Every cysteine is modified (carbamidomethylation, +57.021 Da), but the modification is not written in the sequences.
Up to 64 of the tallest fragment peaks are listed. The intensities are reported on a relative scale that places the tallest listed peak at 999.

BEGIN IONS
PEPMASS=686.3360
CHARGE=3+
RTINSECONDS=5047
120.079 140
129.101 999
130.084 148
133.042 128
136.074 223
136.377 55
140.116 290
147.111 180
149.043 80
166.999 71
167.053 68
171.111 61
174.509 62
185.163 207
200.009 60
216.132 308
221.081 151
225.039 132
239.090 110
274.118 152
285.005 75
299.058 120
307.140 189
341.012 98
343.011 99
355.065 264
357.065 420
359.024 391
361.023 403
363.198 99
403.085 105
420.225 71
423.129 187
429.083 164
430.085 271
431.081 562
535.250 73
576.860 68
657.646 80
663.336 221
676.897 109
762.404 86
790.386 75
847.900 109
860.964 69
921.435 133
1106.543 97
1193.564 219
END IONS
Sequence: SKFDCLLSSEQVKDLCK 0.90
PTMs: only the fixed ones
Molecular formula: C87H145N23O30S2
Intensity explained: 41%
Cleavages seen: 11 of 16
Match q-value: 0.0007
Assignments:
- 120.079: immonium F
- 129.101: y1-H2O
- 130.084: y1-NH3
- 133.042: immonium C(cam)
- 147.111: y1
- 216.132: b2
- 307.140: y2
- 363.198: b3
- 420.225: y3
- 423.129: internal FDC
- 535.250: y4
- 663.336: y5
- 762.404: y6
- 790.386: y13++
- 847.900: y14++
- 921.435: y15++
- 1106.543: y9
- 1193.564: y10

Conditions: Recorded for this sample: organism: Nicotiana benthamiana. Digestion was done with trypsin. Spectra from Orbitrap Exploris 480, fragmentation method HCD.